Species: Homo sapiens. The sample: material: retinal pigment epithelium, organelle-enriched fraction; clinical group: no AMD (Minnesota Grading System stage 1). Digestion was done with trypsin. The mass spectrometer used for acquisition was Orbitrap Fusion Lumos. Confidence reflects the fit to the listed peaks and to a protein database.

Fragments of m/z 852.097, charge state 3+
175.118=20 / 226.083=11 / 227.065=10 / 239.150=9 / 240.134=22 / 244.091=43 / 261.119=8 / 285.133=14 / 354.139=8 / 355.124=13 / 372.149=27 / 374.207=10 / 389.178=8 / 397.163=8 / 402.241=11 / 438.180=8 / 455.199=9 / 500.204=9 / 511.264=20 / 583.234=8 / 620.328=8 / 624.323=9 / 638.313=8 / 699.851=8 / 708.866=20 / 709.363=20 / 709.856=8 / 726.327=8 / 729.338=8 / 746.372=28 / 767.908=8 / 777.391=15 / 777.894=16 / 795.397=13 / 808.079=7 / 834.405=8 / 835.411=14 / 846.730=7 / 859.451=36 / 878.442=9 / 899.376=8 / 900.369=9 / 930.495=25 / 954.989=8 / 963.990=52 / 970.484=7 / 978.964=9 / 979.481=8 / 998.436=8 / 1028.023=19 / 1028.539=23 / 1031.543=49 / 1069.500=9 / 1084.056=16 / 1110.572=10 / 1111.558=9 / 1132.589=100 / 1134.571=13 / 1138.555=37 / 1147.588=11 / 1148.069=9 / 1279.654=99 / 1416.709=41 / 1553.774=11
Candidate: DQQQKPLYHHFTTAINTENIR
P(correct): 99%
Chemical formula: C112H172N34O35
Intensity explained: 71%
Bonds covered: 14 of 20
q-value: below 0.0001
Residues the ladder does not order: D1-Q2, P6-Y8, N16-E18, N19-I20
Fragment matches: y1 175.12, b2-18 226.08, b2-17 227.07, b2 244.09, HF internal 285.13, b3-18 354.14, b3-17 355.12, b3 372.15, PLY internal 374.21, y3 402.24, b4 500.20, PLYH internal 511.26, b10^2 638.31, y12-18^2 699.85, y12^2 708.87, y12^2 M+1 709.36, y6 746.37, y13^2 777.39, y13^2 M+1 777.89, y7 859.45, y8 930.50, y16-18^2 954.99, y16^2 963.99, y17^2 1028.02, y9 1031.54, y10 1132.59, b9 1138.56, y19-17^2 1147.59, y11 1279.65, y12 1416.71, y13 1553.77